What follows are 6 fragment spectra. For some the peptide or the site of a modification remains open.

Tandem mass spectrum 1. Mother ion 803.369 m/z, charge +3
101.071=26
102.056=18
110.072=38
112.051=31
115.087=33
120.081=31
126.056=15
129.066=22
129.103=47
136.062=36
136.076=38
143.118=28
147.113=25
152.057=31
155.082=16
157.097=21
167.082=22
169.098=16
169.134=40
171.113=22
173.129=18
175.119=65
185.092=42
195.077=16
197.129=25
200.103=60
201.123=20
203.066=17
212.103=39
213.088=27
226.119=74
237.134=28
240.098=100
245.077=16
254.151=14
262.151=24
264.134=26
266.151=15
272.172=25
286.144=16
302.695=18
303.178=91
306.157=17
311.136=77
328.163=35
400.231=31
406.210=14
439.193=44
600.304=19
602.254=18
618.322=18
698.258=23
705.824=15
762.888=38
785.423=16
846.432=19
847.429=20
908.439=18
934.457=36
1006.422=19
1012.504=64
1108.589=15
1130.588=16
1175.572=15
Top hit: (-17.03)-QQAQYPSPDIS(+79.97)PVSTQSIDQR
Match confidence: fairly high, 85%
Other contenders: something unlisted, very low, 15%
Ions assigned: [(101.071, "imm(Q)"), (136.076, "imm(Y)"), (175.119, "y1"), (212.103, "a2"), (240.098, "b2"), (266.151, "y4^2"), (303.178, "y2"), (311.136, "b3"), (328.163, "internal QAQ"), (439.193, "b4"), (600.304, "y5-H2O"), (602.254, "b5"), (618.322, "y5"), (762.888, "y14-H3PO4^2"), (847.429, "y7"), (934.457, "y8"), (1130.588, "y10")]

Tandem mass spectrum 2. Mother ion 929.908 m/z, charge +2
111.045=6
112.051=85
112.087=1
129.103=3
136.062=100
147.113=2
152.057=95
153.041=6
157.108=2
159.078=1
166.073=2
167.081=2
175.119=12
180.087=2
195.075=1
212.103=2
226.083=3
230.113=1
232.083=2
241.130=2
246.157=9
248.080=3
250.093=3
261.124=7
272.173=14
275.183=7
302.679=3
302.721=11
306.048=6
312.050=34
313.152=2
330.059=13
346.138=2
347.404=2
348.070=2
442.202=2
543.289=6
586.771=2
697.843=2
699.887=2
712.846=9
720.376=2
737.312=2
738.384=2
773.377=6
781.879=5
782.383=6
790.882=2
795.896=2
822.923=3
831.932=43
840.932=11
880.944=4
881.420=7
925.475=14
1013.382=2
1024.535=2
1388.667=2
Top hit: TRS(+79.97)DS(+79.97)KVPVGEAPEAR
Match confidence: medium, 65%
Other contenders: T(+79.97)RSDS(+79.97)KVPVGEAPEAR, very low, 25%
The fragments leave the site open.
Ions assigned for the first candidate: [(112.087, "imm(R-NH3)"), (157.108, "y1-H2O"), (175.119, "y1"), (241.130, "b2-NH3"), (246.157, "y2"), (442.202, "b4-H3PO4"), (543.289, "y5"), (925.475, "y9"), (1013.382, "b8-H2O"), (1024.535, "y10")]

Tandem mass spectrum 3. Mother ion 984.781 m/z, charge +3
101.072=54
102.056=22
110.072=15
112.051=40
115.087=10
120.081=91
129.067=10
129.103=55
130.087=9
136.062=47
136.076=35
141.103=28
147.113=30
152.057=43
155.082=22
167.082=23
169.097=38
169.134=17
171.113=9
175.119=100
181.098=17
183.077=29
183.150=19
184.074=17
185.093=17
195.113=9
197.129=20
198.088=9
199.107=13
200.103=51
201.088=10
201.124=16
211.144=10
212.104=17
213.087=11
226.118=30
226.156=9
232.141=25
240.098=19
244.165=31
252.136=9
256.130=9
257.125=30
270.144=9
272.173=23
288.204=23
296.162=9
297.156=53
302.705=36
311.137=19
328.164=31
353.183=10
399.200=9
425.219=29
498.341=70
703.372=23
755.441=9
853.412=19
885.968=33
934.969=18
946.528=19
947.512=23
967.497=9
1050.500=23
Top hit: AQQANSSSFPAQQLAFQS(+79.97)QSTS(+79.97)PILR
Match confidence: medium, 65%
Other contenders: AQQANSSSFPAQQLAFQS(+79.97)QS(+79.97)TSPILR, very low, 15%; AQQANSSSFPAQQLAFQS(+79.97)QST(+79.97)SPILR, very low, 5%
The fragments leave the site open.
Ions assigned for the first candidate: [(101.072, "imm(Q)"), (120.081, "imm(F)"), (175.119, "y1"), (183.077, "b2-NH3"), (200.103, "b2"), (288.204, "y2"), (297.156, "internal PAQ"), (311.137, "b3-NH3"), (328.164, "b3"), (399.200, "b4"), (498.341, "y4"), (755.441, "y7-H3PO4"), (853.412, "y7"), (1050.500, "y9-H3PO4")]

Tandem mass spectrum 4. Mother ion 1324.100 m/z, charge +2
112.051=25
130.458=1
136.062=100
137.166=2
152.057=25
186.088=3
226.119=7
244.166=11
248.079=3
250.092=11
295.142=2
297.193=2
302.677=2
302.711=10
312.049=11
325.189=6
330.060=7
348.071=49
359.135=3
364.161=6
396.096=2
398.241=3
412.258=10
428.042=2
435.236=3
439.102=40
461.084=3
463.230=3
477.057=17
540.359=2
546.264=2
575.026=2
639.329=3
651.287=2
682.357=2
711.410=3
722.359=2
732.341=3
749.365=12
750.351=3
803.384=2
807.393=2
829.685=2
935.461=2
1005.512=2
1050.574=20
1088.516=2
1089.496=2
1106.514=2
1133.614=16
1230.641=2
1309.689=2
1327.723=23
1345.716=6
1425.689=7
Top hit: NATSS(+79.97)PQVTNAAPPT(+79.97)PNQGNKPAPK
Match confidence: low, 40%
Other contenders: NATS(+79.97)SPQVTNAAPPT(+79.97)PNQGNKPAPK, very low, 25%; NAT(+79.97)SSPQVTNAAPPT(+79.97)PNQGNKPAPK, very low, 20%; something unlisted, very low, 15%
The fragments leave the site open.
Ions assigned for the first candidate: [(186.088, "b2"), (244.166, "y2"), (297.193, "y3-H2O"), (412.258, "y4"), (540.359, "y5"), (711.410, "y7"), (1005.512, "y19^2"), (1050.574, "y10"), (1088.516, "y21-H3PO4^2"), (1133.614, "y11-H3PO4"), (1230.641, "y12-H3PO4"), (1327.723, "y13-H3PO4"), (1425.689, "y13")]

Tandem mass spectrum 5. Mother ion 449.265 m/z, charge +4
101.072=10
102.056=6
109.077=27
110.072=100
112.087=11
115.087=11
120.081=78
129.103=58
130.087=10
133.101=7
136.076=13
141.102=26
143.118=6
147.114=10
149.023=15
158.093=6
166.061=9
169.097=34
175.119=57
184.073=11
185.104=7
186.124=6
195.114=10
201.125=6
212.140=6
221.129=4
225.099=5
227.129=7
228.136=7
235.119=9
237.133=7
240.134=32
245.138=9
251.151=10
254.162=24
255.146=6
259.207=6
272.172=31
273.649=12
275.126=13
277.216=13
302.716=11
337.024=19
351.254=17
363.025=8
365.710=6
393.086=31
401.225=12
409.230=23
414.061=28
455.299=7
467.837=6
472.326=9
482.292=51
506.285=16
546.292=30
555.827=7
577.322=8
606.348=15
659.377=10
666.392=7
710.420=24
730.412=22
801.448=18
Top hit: KLNVQTFPRPPLVER
Match confidence: fairly high, 90%
Ions assigned: [(101.072, "imm(Q)"), (102.056, "imm(E)"), (112.087, "imm(R-NH3)"), (120.081, "imm(F)"), (158.093, "y1-NH3"), (175.119, "y1"), (455.299, "b4"), (482.292, "y8^2"), (555.827, "y9^2"), (606.348, "y10^2"), (666.392, "b6-H2O"), (710.420, "y6")]

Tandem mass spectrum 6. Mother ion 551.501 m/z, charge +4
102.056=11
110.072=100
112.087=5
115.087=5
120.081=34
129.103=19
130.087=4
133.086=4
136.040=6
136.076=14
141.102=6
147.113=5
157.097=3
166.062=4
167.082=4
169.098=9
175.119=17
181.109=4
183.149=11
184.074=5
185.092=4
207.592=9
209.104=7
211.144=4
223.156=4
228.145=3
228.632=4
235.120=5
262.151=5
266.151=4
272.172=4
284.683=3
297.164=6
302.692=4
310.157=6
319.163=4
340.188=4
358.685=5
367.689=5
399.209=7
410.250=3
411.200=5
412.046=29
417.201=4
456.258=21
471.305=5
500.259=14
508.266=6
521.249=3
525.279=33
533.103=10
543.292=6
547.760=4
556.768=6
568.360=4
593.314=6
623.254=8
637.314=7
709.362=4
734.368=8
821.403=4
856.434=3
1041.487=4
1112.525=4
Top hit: RAS(+79.97)LDPSFHAGYSPHTHSR
Match confidence: fairly high, 95%
Ions assigned: [(110.072, "imm(H)"), (112.087, "imm(R-NH3)"), (120.081, "imm(F)"), (136.076, "imm(Y)"), (157.097, "internal PS-CO"), (167.082, "internal PS-H2O"), (175.119, "y1"), (181.109, "internal HA-CO"), (185.092, "internal PS"), (209.104, "internal HA"), (228.145, "b2"), (235.120, "internal PH"), (262.151, "y2"), (297.164, "b3-H3PO4"), (310.157, "y5-H2O^2"), (319.163, "y5^2"), (358.685, "y6-H2O^2"), (367.689, "y6^2"), (399.209, "y3"), (410.250, "b4-H3PO4"), (411.200, "y7^2"), (417.201, "y11^3"), (500.259, "y4"), (521.249, "y9^2"), (525.279, "b5-H3PO4"), (547.760, "y10-H2O^2"), (556.768, "y10^2"), (623.254, "b5"), (637.314, "y5"), (709.362, "b7-H3PO4"), (734.368, "y6"), (821.403, "y7"), (856.434, "b8-H3PO4"), (1041.487, "y9"), (1112.525, "y10")]

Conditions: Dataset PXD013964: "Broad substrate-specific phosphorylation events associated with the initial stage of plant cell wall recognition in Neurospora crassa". The sample was obtained from Neurospora crassa. The protease used was trypsin. Acquisition instrument: Q Exactive.